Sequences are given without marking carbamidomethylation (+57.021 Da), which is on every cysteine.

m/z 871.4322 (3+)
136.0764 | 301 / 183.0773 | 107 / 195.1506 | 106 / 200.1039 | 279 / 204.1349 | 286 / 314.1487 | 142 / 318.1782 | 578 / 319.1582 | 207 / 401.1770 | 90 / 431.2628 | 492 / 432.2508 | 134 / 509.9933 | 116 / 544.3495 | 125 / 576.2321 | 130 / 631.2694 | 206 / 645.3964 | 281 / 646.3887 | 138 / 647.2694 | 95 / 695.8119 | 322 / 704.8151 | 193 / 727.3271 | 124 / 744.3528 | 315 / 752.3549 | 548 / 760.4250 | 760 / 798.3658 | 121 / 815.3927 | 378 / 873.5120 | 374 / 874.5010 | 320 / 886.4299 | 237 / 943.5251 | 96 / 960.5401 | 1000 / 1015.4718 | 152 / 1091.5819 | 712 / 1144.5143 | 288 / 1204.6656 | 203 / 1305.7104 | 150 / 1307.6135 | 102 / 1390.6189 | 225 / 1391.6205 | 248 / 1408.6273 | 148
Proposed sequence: AQNSTELAAEEYTLMSIDTIINGK, firm
Monoisotopic mass: 2611.2687 Da | Mass error: +2.3 ppm | Matched intensity: 77% | Bonds covered: 20 of 23 | From protein: Glutamate--cysteine ligase catalytic subunit (GCLC, P48506) | Position in protein: 504-527 | Species: Homo sapiens | Neutral mass: 2611.275 Da | Order not shown by the fragments: A1-Q2, T5-E6, G23-K24
Marked peaks:
ion	m/z
y9	960.5401
y7	760.4250
y10	1091.5819
y3	318.1782
y4	431.2628
b8	815.3927
y8	873.5120
b7	744.3528
imm Y	136.0764
b11	1144.5143
y2	204.1349
y6	645.3964
b2	200.1039
b13-H2O isotope	1391.6205
b9	886.4299
b13-H2O	1390.6189
b6	631.2694
y11	1204.6656
b10	1015.4718
y12	1305.7104
b13	1408.6273
b3	314.1487
y5	544.3495
b7-NH3	727.3271
b8-NH3	798.3658
b2-NH3	183.0773
b4	401.1770

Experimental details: The specimen is from Homo sapiens. enzyme=trypsin. Spectra were acquired by HCD fragmentation.